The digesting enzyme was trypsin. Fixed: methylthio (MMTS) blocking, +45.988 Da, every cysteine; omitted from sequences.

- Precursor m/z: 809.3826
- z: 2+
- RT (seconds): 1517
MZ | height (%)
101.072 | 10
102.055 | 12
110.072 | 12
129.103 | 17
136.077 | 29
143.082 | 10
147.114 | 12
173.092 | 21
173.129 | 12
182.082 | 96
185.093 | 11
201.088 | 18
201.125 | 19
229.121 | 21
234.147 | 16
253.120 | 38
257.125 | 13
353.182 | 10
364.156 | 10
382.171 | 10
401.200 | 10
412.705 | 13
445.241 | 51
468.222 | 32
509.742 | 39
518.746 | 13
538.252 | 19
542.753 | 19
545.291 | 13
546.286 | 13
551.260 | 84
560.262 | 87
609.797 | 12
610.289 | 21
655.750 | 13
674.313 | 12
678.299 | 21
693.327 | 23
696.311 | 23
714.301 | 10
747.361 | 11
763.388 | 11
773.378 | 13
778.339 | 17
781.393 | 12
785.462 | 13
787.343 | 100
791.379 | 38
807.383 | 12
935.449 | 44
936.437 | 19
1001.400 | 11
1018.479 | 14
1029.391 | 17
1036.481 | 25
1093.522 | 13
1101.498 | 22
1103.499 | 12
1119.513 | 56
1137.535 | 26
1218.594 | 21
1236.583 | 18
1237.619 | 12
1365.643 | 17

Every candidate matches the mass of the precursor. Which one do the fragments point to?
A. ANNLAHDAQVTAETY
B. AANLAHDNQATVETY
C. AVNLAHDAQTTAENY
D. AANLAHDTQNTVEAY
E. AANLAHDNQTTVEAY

Best fit: E
Matched b and y ion counts: 4 for A, 7 for B, 1 for C, 11 for D and 13 for E.

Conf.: very high
Ions assigned:
mz,ion
182.082,y1
560.262,b11-H2O(2+)
1119.513,b11-H2O
935.449,b9
509.742,b10-H2O(2+)
253.120,y2
468.222,b9(2+)
136.077,imm Y
1137.535,b11
1036.481,b10
693.327,b7
173.092,internal EA-CO
610.289,b12-NH3(2+)
229.121,internal VE
1218.594,b12-H2O
201.125,internal TV
1236.583,b12
201.088,internal EA
1365.643,b13
1018.479,b10-H2O
257.125,b3
518.746,b10(2+)
674.313,b13-H2O(2+)
173.129,internal TV-CO
102.055,imm E
807.383,b8
110.072,imm H
609.797,b12-H2O(2+)
353.182,b4-NH3
101.072,imm Q
364.156,y3-H2O
143.082,b2